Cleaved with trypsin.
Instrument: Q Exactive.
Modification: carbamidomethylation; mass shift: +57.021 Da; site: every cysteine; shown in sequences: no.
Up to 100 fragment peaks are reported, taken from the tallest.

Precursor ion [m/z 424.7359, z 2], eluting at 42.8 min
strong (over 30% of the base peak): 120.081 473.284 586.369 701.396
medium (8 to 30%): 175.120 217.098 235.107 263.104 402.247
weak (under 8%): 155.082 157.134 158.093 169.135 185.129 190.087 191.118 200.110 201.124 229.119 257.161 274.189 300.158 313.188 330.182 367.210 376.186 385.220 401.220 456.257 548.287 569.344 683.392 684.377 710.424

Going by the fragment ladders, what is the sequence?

Neutral mass 847.457 Da (precursor m/z 424.7359, 2+).

Take water plus a proton (19.018) as the start and read the y series from the C-terminus:
y1 175.120: +156.102 = R
y2 274.189: +99.069 = V
y3 402.247: +128.058 = Q
y4 473.284: +71.037 = A
y5 586.369: +113.085 = L/I
y6 701.396: +115.027 = D
Mass difference, last y ion to MH+: 147.07 = F

Take a proton (1.007) as the start and read the b series from the N-terminus:
b2 263.104: +262.097 = possibly D + F, or M + M
b3 376.186: +113.082 = L/I

The sequence assigned to this spectrum is FDLAQVR, and its computed mass is 847.455 Da. The masses do not tell L from I, so that choice is not read from the ladders.

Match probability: 0.99
Marked peaks:
mz,ion
175.12,y(1)
274.19,y(2)
402.25,y(3)
473.28,y(4)
586.37,y(5)
701.40,y(6)
263.10,b(2)
376.19,b(3)
158.09,y(1)-NH3
257.16,y(2)-NH3
385.22,y(3)-NH3
456.26,y(4)-NH3
569.34,y(5)-NH3
683.39,y(6)-H2O
235.11,a(2)
157.13,int. LA-CO
185.13,int. LA
201.12,int. DL-CO
229.12,int. DL
300.16,int. DLA
313.19,int. LAQ
120.08,imm F